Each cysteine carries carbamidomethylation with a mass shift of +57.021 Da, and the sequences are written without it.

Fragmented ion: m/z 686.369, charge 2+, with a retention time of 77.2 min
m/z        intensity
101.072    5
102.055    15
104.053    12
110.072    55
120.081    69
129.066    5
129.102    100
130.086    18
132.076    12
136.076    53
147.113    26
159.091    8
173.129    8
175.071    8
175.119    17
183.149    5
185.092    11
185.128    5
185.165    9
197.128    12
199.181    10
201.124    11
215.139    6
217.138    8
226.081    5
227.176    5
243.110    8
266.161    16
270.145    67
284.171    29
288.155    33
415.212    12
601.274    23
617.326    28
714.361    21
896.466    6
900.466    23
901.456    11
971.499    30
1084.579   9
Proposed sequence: SSLLASVLGEMHK [almost certain]
Modified residues: none
Theoretical neutral mass: 1370.7228 Da
Matched intensity: 66%
Cleavages seen: 9 of 12
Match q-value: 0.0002
Neutral mass: 1370.723 Da
Stretches of unproven order: S6-V7, G9-E10
Matched peaks: y1-H2O = 129.10 | b3-H2O = 270.15 | imm. H = 110.07 | b3 = 288.16 | y9 = 971.50 | y2 = 284.17 | y1 = 147.11 | y5 = 601.27 | y8 = 900.47 | y6 = 714.36 | y1-NH3 = 130.09 | y2-H2O = 266.16 | imm. E = 102.06 | y3 = 415.21 | imm. M = 104.05 | internal SL = 201.12 | internal LL-CO = 199.18 | y10 = 1084.58 | internal SL-CO = 173.13 | b2 = 175.07 | internal LA = 185.13 | internal LL = 227.18

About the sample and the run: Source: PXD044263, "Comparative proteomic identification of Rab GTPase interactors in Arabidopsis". The biological material was derived from Arabidopsis thaliana. Sample details: strain: Col-0; material: roots; treatment: naphthyl acetic acid; dose: 5 µM; time: 3 days after treatment (17 days growth); medium: 0.3x Murashige and Skoog, 1% sucrose, liquid; extract: anti-GFP co-immunoprecipitation of crosslinked microsomes. Protease: trypsin. MS used: Q Exactive.